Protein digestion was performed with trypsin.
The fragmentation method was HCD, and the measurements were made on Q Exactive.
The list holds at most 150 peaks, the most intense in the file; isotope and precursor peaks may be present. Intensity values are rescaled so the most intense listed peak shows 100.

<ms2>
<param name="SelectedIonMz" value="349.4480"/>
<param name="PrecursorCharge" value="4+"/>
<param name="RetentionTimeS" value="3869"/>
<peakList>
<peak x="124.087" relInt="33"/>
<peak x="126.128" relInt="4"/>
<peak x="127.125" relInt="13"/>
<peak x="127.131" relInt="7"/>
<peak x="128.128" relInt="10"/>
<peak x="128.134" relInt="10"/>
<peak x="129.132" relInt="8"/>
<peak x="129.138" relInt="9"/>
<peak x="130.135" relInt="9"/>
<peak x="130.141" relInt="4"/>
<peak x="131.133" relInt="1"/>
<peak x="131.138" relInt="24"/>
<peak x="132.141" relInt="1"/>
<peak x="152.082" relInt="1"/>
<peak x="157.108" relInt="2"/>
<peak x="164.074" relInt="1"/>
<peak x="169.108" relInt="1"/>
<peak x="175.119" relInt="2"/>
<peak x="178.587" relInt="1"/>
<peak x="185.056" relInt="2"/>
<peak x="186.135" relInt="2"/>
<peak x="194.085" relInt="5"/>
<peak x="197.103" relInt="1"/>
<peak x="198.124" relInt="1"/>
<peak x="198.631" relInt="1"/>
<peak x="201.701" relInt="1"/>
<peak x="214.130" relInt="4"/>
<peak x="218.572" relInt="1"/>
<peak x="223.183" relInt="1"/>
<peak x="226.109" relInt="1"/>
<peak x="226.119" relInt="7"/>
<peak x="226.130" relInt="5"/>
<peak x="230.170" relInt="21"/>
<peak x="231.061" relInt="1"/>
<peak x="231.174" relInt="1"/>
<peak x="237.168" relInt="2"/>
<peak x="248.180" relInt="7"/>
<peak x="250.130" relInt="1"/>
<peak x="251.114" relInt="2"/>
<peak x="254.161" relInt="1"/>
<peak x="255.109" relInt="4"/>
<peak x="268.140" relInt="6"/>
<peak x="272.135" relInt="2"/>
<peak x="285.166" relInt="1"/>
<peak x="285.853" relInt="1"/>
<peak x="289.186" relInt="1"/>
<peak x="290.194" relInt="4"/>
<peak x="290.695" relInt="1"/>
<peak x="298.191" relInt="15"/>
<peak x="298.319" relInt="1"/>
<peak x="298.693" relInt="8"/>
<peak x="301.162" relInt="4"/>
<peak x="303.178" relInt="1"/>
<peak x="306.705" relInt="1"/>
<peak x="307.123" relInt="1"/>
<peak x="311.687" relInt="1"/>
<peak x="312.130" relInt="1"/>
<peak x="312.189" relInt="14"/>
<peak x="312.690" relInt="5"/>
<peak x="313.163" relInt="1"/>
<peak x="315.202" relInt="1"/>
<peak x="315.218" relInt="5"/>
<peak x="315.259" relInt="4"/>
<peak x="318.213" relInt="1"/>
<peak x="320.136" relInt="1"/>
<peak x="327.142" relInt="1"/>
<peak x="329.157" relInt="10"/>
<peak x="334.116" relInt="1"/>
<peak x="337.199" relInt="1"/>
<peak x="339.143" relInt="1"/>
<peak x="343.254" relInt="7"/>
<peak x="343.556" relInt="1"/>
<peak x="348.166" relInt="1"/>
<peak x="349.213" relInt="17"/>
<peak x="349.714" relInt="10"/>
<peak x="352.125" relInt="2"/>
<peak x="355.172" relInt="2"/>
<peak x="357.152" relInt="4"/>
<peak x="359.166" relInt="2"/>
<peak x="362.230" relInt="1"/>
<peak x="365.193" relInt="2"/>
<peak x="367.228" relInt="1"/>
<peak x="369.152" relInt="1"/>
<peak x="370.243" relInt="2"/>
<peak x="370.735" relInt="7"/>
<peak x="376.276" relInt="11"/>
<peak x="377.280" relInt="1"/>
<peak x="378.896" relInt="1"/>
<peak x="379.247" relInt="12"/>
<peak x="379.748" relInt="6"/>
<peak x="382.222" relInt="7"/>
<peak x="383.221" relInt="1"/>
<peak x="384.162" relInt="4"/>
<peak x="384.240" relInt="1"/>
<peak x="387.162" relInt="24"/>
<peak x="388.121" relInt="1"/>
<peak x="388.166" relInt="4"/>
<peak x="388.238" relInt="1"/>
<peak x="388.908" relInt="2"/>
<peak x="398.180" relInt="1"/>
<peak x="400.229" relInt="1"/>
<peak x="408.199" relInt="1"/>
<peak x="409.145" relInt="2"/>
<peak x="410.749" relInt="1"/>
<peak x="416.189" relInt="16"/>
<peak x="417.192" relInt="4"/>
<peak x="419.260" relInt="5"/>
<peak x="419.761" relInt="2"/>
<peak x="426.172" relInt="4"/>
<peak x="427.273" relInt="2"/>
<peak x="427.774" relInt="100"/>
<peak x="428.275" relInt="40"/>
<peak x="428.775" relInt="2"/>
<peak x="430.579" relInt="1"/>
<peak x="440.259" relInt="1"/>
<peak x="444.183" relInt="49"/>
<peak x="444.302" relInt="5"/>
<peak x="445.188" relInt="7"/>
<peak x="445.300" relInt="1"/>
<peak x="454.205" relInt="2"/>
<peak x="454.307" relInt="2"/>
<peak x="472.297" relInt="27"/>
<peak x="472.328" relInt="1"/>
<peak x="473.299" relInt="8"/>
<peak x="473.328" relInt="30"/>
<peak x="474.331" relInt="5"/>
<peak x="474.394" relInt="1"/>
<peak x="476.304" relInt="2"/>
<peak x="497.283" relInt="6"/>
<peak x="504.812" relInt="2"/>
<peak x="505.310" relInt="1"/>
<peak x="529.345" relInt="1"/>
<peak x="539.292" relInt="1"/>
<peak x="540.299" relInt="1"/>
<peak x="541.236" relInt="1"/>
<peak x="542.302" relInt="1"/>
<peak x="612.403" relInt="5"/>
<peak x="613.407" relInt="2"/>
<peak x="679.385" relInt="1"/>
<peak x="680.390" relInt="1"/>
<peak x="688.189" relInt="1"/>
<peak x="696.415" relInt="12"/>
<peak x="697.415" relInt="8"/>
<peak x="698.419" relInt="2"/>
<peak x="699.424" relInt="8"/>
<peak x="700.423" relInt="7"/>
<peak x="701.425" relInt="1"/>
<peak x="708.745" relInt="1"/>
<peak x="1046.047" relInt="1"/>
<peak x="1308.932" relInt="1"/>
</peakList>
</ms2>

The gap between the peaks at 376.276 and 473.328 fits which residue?
The distance between the peaks is 97.052, which fits the residue mass of proline (P), 97.053.

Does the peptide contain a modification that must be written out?
Yes, specifically a TMT 6/10/11-plex tag on K10.

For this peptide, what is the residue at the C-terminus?
Lysine (K).

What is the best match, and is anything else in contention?
* DDRGPPQRPK[TMT6plex]: high

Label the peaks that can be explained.
427.774: y5++; 444.183: b4; 428.275: y5++ 13C; 473.328: y2; 387.162: b3; 131.138: tag reporter; 230.170: whole tag; 416.189: a4; 127.125: tag reporter; 379.247: y4++; 376.276: y1; 128.128: tag reporter; 128.134: tag reporter; 329.157: int DRG; 130.135: tag reporter; 129.138: tag reporter; 129.132: tag reporter; 226.119: int PQ; 445.188: b4 13C; 382.222: int PQR; 127.131: tag reporter; 370.735: y4-NH3++; 379.748: y4++ 13C; 419.260: y5-NH3++; 612.403: y3-NH3; 474.331: y2 13C; 315.218: y3++; 194.085: b3++; 126.128: tag reporter; 417.192: a4 13C; 426.172: b4-H2O; 130.141: tag reporter; 214.130: int RG; 388.166: b3 13C; 272.135: int DR; 428.775: y5++ 13C2; 186.135: int RG-CO; 237.168: y2++; 359.166: a3; 388.908: y8+++; 613.407: y3-NH3 13C; 476.304: y6++; 419.761: y5-NH3++ 13C; 504.812: y7++; 369.152: b3-H2O; 377.280: y1 13C; 541.236: b5; 285.166: int QR; 505.310: y7++ 13C; 132.141: tag reporter 13C; 231.174: whole tag 13C; 231.061: b2; 198.124: int PQ-CO; 306.705: y3-NH3++; 131.133: tag reporter; 254.161: int RP

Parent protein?
Eukaryotic translation initiation factor 4B (EIF4B, P23588), residues 324 to 333.

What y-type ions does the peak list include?
y1, y2, y3, y4, y5, y6, y7 and y8.

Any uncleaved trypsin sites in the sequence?
1, on the C-terminal side of R3.